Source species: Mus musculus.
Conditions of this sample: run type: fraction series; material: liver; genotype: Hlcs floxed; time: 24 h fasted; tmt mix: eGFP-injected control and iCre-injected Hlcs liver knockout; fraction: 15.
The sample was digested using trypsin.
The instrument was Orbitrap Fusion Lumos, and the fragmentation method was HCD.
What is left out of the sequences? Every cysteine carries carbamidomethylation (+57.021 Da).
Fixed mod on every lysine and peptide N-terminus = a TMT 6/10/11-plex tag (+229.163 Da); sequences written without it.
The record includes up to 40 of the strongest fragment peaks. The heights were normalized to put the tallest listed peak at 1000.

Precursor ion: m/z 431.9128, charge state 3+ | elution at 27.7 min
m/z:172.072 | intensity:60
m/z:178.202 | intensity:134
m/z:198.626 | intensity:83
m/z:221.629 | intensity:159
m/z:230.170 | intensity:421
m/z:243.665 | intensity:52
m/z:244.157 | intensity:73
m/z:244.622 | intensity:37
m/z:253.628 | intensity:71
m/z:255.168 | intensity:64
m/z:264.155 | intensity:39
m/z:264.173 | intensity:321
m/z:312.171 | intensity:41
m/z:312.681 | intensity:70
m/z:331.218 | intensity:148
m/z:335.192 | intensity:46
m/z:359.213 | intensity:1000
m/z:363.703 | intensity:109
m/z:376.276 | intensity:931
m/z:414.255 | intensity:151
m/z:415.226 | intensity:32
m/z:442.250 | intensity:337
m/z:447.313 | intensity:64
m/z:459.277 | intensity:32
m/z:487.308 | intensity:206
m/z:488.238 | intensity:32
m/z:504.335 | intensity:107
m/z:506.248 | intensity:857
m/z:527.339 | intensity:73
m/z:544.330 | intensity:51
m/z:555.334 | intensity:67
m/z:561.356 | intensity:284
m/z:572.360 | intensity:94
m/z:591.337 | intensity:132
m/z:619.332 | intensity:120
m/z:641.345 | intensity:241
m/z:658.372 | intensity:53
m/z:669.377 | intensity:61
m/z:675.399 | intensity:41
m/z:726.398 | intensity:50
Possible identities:
* EM(+15.99)LNGQK (confidence 0.99)
Modifications: oxidation on M2 | Molecular formula: C49[13C]8H98N12[15N]2O17S | Error: +0.1 ppm | Matched intensity: 72% | Bonds covered: 6 of 6 | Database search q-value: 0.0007 | From protein: Glycerol-3-phosphate dehydrogenase [NAD(+)], cytoplasmic (Gpd1, P13707) | Location: 290-296 | Taxon: Mus musculus
Peak annotations:
  359.213 b1
  376.276 y1
  506.248 b2
  230.170 whole tag
  442.250 b2-CH4SO
  561.356 y3
  487.308 y2-NH3
  331.218 a1
  591.337 a3
  619.332 b3
  504.335 y2
  244.157 y2-NH3++
  555.334 b3-CH4SO
  669.377 b4-CH4SO
  172.072 int NG
  658.372 y4-NH3
  544.330 y3-NH3
  726.398 b5-CH4SO
  675.399 y4
  488.238 b2-H2O